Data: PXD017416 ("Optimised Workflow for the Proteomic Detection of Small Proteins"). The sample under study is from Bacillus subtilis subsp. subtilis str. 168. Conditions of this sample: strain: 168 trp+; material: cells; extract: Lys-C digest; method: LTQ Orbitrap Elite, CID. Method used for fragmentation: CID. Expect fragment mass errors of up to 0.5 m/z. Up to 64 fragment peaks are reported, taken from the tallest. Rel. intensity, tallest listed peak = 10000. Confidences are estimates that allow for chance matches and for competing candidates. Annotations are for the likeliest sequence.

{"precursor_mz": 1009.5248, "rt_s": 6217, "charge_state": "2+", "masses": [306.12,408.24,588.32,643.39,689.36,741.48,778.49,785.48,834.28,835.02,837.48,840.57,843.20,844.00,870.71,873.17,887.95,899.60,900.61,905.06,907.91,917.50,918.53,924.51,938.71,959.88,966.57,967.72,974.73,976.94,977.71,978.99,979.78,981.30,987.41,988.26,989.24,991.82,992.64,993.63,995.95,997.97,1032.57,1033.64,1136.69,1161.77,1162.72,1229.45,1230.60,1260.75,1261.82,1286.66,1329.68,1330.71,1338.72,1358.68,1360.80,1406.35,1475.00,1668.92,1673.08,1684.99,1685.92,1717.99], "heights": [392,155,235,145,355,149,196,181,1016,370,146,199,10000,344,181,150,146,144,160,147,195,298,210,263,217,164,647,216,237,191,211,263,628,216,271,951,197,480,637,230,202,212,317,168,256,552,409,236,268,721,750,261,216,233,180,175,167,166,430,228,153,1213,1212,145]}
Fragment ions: y5 = 588.32, y6 +T = 689.36, y8 +EV = 917.50, y9 +D = 1032.57, y10 +E = 1161.77, y11 +V = 1260.75, y16 = 1684.99, y16^2 = 843.20, y17^2 +Y = 924.51, b11 = 1230.60, b12 +V = 1329.68, y16-H2O^2 = 834.28, a2 = 306.12, y8+i = 918.53, y9+i = 1033.64, y10+i = 1162.72, y16+i = 1685.92
Plausible peptides:
* [Carbamidomethyl]-LYPNGGVVEDEVTLQSIK, probability 85%
Modified residues: carbamidomethylation on the N-terminus | Theoretical neutral mass: 2017.0368 Da | Mass error: -0.9 ppm | Matched intensity: 59% | Bonds covered: 9 of 17 | From protein: DNA-directed RNA polymerase subunit beta (rpoB, P37870) | Protein positions: 331-348 | Observed mass: 2017.035 Da